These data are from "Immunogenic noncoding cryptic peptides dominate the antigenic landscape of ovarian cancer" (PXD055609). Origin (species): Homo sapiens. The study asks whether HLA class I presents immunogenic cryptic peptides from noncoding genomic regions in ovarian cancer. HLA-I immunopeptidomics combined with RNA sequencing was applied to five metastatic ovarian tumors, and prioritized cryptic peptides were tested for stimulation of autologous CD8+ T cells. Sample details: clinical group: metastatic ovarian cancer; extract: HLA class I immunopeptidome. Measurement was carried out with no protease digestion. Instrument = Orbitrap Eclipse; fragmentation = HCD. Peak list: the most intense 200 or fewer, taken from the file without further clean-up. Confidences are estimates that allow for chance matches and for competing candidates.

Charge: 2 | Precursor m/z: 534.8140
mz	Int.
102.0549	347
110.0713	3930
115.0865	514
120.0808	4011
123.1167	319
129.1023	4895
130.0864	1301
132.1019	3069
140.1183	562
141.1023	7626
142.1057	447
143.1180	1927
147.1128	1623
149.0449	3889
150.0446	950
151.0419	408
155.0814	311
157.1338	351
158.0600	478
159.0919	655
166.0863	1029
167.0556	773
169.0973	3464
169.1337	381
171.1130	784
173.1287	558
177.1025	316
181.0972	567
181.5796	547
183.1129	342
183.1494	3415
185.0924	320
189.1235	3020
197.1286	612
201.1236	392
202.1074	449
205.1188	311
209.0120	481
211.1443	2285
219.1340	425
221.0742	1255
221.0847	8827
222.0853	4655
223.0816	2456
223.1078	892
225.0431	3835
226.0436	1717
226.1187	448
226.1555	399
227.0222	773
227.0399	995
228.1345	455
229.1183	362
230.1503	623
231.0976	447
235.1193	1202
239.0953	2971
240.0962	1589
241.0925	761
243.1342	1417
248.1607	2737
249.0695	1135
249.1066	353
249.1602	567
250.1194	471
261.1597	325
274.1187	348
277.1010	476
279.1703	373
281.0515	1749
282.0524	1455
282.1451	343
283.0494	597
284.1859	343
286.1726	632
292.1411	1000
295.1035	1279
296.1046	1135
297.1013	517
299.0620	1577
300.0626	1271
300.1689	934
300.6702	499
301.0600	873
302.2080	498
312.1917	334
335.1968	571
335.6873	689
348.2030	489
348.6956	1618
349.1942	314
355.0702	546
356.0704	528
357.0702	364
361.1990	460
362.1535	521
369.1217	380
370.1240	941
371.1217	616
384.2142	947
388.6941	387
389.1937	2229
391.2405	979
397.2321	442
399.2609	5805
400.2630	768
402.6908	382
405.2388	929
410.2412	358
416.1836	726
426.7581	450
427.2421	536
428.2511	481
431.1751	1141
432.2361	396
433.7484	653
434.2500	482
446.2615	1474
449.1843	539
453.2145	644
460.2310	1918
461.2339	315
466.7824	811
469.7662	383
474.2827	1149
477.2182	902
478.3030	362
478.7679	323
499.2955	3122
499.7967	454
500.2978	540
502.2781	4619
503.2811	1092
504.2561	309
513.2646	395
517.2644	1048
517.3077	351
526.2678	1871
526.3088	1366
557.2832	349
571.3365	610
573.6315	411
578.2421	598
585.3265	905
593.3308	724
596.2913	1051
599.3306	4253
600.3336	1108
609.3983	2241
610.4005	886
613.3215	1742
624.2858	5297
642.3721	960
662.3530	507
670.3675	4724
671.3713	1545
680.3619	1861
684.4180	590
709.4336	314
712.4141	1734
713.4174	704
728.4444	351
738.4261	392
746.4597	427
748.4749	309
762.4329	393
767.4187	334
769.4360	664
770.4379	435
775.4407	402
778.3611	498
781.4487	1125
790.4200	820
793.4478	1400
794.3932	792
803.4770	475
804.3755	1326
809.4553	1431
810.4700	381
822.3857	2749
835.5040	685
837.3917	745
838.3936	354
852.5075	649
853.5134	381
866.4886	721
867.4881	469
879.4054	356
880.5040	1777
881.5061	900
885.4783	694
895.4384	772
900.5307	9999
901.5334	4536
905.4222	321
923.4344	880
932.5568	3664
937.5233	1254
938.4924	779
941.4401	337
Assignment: APPGHPLPLGL [99%]
Formula: C51H81N13O12
Calculated monoisotopic mass: 1067.6128 Da
Cleavages seen: 10 of 10
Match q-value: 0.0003
From protein: Nuclear receptor corepressor 2 (NCOR2, Q9Y618)
Location: 1078-1088
Species: Homo sapiens
Neutral mass: 1067.613 Da
Order not fixed by the main ion series: none
Peak assignments: 132.1019 y1, 189.1235 y2, 302.2080 y3, 399.2609 y4, 609.3983 y6, 746.4597 y7, 803.4770 y8, 900.5307 y9, 499.2955 y10++, 169.0973 b2, 460.2310 b5, 557.2832 b6, 670.3675 b7, 335.6873 b7++, 767.4187 b8, 384.2142 b8++, 880.5040 b9, 937.5233 b10, 171.1130 y2-H2O, 141.1023 a2, 432.2361 a5, 642.3721 a7, 852.5075 a9, 292.1411 int. PGH, 348.2030 int. HPL, 389.1937 int. PPGH, 478.3030 int. PLPLG, 502.2781 int. PGHPL, 599.3306 int. PPGHPL, 110.0713 immonium H, 142.1057 a2 isotope, 400.2630 y4 isotope, 461.2339 b5 isotope, 499.7967 y10++ isotope, 500.2978 y10++ 2nd isotope, 503.2811 int. PGHPL isotope, 600.3336 int. PPGHPL isotope, 610.4005 y6 isotope, 671.3713 b7 isotope, 853.5134 a9 isotope, 881.5061 b9 isotope, 901.5334 y9 isotope